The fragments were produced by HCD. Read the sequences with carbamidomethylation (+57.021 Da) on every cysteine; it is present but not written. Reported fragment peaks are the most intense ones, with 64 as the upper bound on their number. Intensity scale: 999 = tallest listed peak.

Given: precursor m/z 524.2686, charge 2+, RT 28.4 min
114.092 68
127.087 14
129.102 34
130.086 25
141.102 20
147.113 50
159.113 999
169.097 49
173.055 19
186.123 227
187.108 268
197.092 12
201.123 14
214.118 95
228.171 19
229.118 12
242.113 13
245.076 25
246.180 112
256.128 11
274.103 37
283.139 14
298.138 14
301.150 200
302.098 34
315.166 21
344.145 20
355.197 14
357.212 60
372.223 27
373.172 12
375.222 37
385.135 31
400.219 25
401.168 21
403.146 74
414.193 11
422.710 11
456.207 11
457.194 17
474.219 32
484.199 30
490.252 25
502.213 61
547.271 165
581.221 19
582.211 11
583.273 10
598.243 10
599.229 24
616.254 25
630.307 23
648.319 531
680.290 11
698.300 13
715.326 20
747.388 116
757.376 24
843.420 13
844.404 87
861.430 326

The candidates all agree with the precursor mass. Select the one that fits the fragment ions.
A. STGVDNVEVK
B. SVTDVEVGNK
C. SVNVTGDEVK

C, namely SVNVTGDEVK. The counts of b and y ions that match are 3 for A, 3 for B and 11 for C.

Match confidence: very high
Annotation:
ion	m/z
y1-18	129.10
y1-17	130.09
y1	147.11
a2	159.11
b2-18	169.10
GD internal	173.06
VN-28 internal	186.12
b2	187.11
VT internal	201.12
VN internal	214.12
y2-18	228.17
EV internal	229.12
DE internal	245.08
y2	246.18
TGD internal	274.10
b3-18	283.14
b3	301.15
GDE internal	302.10
NVT internal	315.17
DEV internal	344.15
y3-18	357.21
a4	372.22
VTGD internal	373.17
y3	375.22
b4	400.22
GDEV internal	401.17
TGDE internal	403.15
y8-17^2+	422.71
y4	490.25
y5	547.27
y6-18	630.31
y6	648.32
y7	747.39
y8-18	843.42
y8-17	844.40
y8	861.43